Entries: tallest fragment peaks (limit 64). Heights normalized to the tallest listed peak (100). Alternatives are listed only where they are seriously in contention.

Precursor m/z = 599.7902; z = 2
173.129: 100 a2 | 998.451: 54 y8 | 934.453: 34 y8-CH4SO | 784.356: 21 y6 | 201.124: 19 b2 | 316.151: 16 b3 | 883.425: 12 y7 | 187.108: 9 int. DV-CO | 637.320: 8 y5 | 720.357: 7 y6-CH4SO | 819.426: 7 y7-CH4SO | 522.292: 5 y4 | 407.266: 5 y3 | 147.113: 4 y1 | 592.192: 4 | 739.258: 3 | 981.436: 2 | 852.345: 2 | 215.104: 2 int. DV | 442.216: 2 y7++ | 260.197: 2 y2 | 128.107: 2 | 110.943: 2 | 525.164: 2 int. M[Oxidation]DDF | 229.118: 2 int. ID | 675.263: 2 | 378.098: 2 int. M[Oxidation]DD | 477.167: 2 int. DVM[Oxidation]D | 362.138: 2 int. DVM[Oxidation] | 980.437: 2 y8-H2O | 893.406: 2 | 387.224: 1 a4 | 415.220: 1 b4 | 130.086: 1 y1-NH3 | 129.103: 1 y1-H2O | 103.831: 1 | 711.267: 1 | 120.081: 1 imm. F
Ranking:
#1 SIDVM[Oxidation]DDFLK - 99%
Modifications: oxidation on M5; Calculated mass: 1197.5587 Da; Mass error: +5.9 ppm; Intensity explained: 94%; Bonds covered: 8 of 9; Observed mass: 1197.566 Da; Termini: one end was not made by the enzyme; Order not shown by the fragments: S1-I2

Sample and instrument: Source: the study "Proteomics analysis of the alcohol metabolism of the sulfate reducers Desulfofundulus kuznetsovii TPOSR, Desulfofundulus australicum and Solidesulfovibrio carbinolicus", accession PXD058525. Sample details: organism: Desulfofundulus kuznetsovii; strain: TPOSR; material: cells; genotype: wild type; treatment: electron donor: butanol; dose: 5 mM; medium: sulfate basal medium with cobalt and vitamin B12; time: mid-exponential phase; setting: 55 °C. Peptides were generated by digestion with trypsin. The peptide ions were fragmented by HCD; the mass spectrometer was Orbitrap Exploris 480.